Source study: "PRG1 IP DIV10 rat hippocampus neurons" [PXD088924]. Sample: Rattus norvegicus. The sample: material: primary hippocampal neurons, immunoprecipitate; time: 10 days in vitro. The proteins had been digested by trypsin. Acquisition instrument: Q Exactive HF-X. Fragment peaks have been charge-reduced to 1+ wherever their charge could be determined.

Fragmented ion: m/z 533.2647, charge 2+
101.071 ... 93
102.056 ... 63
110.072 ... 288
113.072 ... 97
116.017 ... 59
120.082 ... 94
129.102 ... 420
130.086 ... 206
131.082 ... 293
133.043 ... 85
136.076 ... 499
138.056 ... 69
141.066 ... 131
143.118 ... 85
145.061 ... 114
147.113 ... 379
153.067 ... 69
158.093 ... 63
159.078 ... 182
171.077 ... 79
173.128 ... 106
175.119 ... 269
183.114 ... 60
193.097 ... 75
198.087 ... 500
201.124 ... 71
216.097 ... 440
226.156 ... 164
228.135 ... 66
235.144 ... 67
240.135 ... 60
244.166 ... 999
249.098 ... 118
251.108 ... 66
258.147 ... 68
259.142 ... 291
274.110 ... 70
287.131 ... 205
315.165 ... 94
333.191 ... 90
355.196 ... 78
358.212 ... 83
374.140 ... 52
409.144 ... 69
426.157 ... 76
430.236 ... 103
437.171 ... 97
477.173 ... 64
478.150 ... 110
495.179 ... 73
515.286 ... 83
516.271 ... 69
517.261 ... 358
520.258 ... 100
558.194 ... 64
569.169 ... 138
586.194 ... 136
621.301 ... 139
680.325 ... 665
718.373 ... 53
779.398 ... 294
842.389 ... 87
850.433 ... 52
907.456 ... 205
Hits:
#1 ASGAVYSGEPK: firm
Elemental formula: C46H72N12O17 | Monoisotopic mass: 1064.5138 Da | Precursor error: +0.9 ppm | Matched intensity: 66% | Bonds covered: 8 of 10 | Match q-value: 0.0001 | From protein: Sphingosine-1-phosphate lyase 1 (Sgpl1, Q8CHN6) | Location: 145-155 | Protein's organism: Rattus norvegicus | Neutral mass: 1064.515 Da
Marked peaks: 102.056 imm(E) | 129.102 y1-18 | 130.086 y1-17 | 131.082 a2 | 136.076 imm(Y) | 141.066 b2-18 | 145.061 SG internal | 147.113 y1 | 159.078 b2 | 198.087 b3-18 | 216.097 b3 | 226.156 y2-18 | 228.135 GAV internal | 244.166 y2 | 259.142 a4 | 287.131 b4 | 315.165 SGAV internal | 355.196 y3-18 | 430.236 y4 | 437.171 YSGE internal | 517.261 y5 | 680.325 y6 | 779.398 y7 | 850.433 y8 | 907.456 y9